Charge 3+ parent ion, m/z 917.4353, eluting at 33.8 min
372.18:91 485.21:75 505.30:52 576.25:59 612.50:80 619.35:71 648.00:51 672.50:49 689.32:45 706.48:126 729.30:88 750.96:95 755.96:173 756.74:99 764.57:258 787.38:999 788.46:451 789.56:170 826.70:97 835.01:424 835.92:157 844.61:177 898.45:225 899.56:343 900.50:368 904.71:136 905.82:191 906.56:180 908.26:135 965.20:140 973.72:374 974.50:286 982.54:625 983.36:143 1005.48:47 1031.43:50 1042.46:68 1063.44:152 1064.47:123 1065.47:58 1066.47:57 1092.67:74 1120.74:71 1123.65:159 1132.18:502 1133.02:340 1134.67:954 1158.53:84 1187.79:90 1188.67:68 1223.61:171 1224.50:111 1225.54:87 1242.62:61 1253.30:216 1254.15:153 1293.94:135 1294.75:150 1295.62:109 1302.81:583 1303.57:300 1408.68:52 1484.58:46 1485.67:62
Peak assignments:
505.30 → y4
619.35 → y5 +N
787.38 → y7 +PA
1063.44 → y9 +FE
1223.61 → y10 +C(+57.02)
1294.75 → y11 +A
648.00 → y11++
1408.68 → y12 +N
1005.48 → y18++
372.18 → b3 +AYH
729.30 → b13++
764.57 → b14++ +A
844.61 → b15++ +C(+57.02)
982.54 → b17++ +FE
1031.43 → b18++ +P
1123.65 → b20++ +AN
1187.79 → b21++ +Q
1253.30 → b22++ +M
1302.81 → b23++ +V
898.45 → y8-H2O
973.72 → b17-H2O++
612.50 → y10++ or b11-H2O++
1293.94 → b23-H2O++ or b23-NH3++
788.46 → y7 M+1
1064.47 → y9 M+1
1224.50 → y10 M+1
1295.62 → y11 M+1
Best match: AYHEQLTVADITNAC(+57.02)FEPANQMVK
Assignment confidence: 0.75
Also possible: AYHEQLSVAEITNAC(+57.02)FEPANQMVK [0.25]
More than one sequence is compatible with the scan.
Observed mass: 2749.284 Da

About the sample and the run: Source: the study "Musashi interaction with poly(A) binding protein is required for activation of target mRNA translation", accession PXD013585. Sample species: Xenopus laevis. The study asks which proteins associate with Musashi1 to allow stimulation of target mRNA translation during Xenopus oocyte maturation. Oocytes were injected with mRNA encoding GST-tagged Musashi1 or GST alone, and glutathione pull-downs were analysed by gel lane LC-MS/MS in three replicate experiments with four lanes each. Conditions of this sample: material: oocytes; extract: glutathione pull-down, in-gel tryptic digest. The protease used was trypsin. The instrument was LTQ Orbitrap Velos. Fragments were measured at unit resolution, so match them within 0.5 m/z.